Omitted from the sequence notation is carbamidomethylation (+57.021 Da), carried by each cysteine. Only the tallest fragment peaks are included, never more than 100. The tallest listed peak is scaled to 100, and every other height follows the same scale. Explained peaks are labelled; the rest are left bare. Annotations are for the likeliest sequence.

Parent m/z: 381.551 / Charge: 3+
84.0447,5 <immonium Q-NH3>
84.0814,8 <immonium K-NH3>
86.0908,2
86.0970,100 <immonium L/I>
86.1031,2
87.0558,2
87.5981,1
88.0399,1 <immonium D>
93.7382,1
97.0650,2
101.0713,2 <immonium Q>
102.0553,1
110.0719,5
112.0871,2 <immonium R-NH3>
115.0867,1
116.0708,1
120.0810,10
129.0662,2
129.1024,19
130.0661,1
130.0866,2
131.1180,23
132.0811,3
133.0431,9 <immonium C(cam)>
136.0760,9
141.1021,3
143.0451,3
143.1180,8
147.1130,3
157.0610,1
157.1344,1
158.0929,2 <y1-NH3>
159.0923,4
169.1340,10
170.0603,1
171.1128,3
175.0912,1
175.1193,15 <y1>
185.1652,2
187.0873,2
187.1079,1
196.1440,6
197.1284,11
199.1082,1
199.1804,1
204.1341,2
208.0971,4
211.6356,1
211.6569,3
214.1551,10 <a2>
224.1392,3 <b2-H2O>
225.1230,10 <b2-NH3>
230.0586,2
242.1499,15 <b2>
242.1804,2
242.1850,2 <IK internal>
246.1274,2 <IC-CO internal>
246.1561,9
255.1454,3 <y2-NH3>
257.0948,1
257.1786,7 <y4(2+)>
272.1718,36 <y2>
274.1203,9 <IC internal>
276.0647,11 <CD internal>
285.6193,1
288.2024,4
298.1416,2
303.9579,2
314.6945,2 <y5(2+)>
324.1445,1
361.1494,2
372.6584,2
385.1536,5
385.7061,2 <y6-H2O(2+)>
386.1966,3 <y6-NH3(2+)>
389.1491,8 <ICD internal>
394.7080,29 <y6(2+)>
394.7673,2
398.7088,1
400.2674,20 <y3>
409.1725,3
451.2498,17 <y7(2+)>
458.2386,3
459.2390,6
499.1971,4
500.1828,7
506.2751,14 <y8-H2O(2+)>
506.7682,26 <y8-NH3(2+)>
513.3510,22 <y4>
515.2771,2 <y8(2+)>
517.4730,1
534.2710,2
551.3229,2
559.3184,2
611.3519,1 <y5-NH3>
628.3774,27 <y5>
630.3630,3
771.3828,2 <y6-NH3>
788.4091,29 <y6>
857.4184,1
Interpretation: LQICDIKPR
Assignment confidence: secure, 99%
Formula: C49H87N15O14S; Intensity explained: 66%; Bond coverage: 8 of 8; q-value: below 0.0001; Precursor neutral mass: 1141.631 Da; Residues whose order the peaks leave open: none

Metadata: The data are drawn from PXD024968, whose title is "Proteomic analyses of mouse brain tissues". The biological source of the sample is Mus musculus. Digestion enzyme: trypsin. Spectra from Q Exactive HF, fragmentation method HCD.